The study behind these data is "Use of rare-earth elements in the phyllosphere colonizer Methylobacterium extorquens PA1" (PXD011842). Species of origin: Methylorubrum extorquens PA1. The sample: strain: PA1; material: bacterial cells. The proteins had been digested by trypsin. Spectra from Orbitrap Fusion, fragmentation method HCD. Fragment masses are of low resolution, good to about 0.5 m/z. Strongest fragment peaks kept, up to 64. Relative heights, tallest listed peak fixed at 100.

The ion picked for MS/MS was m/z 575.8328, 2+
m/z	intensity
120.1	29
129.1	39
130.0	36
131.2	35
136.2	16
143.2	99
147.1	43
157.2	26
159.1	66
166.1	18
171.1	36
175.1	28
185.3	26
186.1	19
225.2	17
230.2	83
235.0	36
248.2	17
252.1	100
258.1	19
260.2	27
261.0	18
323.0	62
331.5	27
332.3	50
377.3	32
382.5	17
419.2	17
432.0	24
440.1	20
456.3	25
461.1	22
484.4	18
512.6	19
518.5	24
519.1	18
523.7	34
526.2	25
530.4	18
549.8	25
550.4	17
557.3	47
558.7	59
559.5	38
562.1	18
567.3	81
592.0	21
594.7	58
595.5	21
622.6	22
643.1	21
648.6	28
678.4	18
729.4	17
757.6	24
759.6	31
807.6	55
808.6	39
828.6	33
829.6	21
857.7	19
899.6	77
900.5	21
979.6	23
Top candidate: NHALEIAAALK (high)
Formula: C51H87N15O15
Calculated mass: 1149.6506 Da
Error: +0.4 ppm
Intensity explained: 24%
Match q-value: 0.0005
From protein: 2-dehydro-3-deoxyphosphooctonate aldolase (kdsA, A0A2N9AR32)
Protein's organism: Methylorubrum extorquens
Observed mass: 1149.651 Da
Order not fixed by the main ion series: N1-H2, L4-I6
Labelled peaks:
| m/z | ion |
|---|---|
| 147.1 | y1 |
| 260.2 | y2 |
| 828.6 | y8 |
| 899.6 | y9 |
| 252.1 | b2 |
| 323.0 | b3 |
| 678.4 | b6 |
| 129.1 | y1-18 |
| 456.3 | y5-17 |
| 235.0 | b2-17 |
| 419.2 | b4-17 |
| 829.6 | y8 isotope |
| 900.5 | y9 isotope |